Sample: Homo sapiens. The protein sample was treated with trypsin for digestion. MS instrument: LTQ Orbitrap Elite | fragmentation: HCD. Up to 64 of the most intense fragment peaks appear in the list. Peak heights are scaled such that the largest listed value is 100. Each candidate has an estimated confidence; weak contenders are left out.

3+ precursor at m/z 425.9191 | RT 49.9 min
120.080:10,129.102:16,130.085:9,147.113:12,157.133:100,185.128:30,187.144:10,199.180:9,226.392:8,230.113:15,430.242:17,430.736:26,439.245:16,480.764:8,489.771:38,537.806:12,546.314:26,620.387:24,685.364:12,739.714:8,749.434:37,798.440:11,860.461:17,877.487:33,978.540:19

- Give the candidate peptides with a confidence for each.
  ALLTQEGRIFK
Probability: 0.99

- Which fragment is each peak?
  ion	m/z
immonium F	120.080
y1-H2O	129.102
y1-NH3	130.085
y1	147.113
a2	157.133
b2	185.128
internal TQ	230.113
y7-H2O^2	430.242
y7-NH3^2	430.736
y7^2	439.245
y8-H2O^2	480.764
y8^2	489.771
y9^2	546.314
y5	620.387
y6	749.434
y7-NH3	860.461
y7	877.487
y8	978.540